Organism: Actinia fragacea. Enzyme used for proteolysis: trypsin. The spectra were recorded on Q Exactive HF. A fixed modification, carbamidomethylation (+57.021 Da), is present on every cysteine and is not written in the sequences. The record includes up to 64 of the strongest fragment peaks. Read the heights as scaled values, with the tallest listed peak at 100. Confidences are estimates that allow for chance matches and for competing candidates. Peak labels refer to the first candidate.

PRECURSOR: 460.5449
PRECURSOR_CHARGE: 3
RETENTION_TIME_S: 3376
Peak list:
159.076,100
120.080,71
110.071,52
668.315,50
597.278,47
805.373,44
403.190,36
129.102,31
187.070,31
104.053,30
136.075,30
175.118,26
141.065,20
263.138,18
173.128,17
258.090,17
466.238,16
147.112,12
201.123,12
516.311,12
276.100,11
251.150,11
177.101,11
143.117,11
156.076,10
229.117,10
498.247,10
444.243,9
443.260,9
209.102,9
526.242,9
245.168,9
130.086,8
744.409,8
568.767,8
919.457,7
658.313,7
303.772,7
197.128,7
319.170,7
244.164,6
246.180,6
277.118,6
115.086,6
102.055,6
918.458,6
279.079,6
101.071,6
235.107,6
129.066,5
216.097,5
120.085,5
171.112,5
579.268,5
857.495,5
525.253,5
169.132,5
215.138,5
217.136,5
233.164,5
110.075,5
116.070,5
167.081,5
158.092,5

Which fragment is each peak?
175.118 (y1+ +R) | 319.170 (y3+ +SG) | 466.238 (y4+ +F) | 597.278 (y5+ +M) | 668.315 (y6+ +A) | 805.373 (y7+ +H) | 403.190 (y7++) | 918.458 (y8+ +L) | 525.253 (y9++ +M) | 568.767 (y10++ +S) | 187.070 (b2+ +DA) | 158.092 (y1-NH3+) | 579.268 (y5-H2O+) | 159.076 (a2+) | 216.097 (a3+) | 101.071 (int AG-CO) | 129.066 (int AG) | 209.102 (int HA) | 235.107 (int FS) | 251.150 (int LH) | 258.090 (int GSM-H2O) | 276.100 (int GSM) | 104.053 (M immonium) | 110.071 (H immonium) | 120.080 (F immonium) | 919.457 (y8+ isotope)

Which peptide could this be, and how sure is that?
DAGSMLHAMFSGR
Confidence: 99%

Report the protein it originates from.
Uncharacterized protein LOC116288713 (LOC116288713, A0A6P8H7G0, Actinia tenebrosa), residues 83 to 95.

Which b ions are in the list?
b2.